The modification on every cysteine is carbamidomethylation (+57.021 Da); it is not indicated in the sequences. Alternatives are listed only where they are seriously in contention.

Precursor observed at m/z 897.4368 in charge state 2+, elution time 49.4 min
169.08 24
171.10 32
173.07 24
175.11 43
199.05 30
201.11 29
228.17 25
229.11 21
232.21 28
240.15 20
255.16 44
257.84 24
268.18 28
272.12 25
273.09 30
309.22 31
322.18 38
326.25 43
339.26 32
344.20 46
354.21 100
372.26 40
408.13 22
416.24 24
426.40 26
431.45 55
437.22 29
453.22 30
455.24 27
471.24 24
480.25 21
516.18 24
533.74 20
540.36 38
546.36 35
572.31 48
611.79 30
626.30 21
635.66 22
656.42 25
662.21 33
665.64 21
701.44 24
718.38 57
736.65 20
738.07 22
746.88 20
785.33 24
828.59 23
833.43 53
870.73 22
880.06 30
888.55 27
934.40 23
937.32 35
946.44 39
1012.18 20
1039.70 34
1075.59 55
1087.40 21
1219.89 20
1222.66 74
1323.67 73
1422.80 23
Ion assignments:
| m/z | ion |
|---|---|
| 175.11 | y1 +R |
| 431.45 | y4 +GKA |
| 546.36 | y5 +D |
| 718.38 | y7 +GD |
| 833.43 | y8 +D |
| 946.44 | y9 +L |
| 1075.59 | y10 +E |
| 1222.66 | y11 +F |
| 611.79 | y11++ |
| 1323.67 | y12 +T |
| 1422.80 | y13 +V |
| 273.09 | b4 |
| 372.26 | b5 +V |
| 471.24 | b6 +V |
| 572.31 | b7 +T |
| 228.17 | y2-H2O |
| 255.16 | b4-H2O |
| 354.21 | b5-H2O |
| 453.22 | b6-H2O |
| 701.44 | b8-H2O |
| 344.20 | a5 |
| 888.55 | precursor-H2O++ |
Proposed sequence: GGGTVVTFELDGDDGKAR (prob. 0.99)
Modified residues: none
Calculated mass: 1792.8592 Da
Share of listed intensity explained: 47%
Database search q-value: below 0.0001
Taxon: Mycolicibacterium smegmatis
Order not fixed by the main ion series: G1-T4, G12-D13, G15-A17

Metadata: In terms of species, the sample is from Mycolicibacterium smegmatis. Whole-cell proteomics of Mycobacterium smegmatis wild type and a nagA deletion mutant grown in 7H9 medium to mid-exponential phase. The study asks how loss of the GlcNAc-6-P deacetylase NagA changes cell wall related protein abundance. Conditions of this sample: material: whole cells; medium: Middlebrook 7H9; time: mid-exponential phase (OD600 0.8); genotype: wild type. Enzyme used for proteolysis: trypsin. The instrument was Orbitrap Fusion. Expect fragment mass errors of up to 0.5 m/z.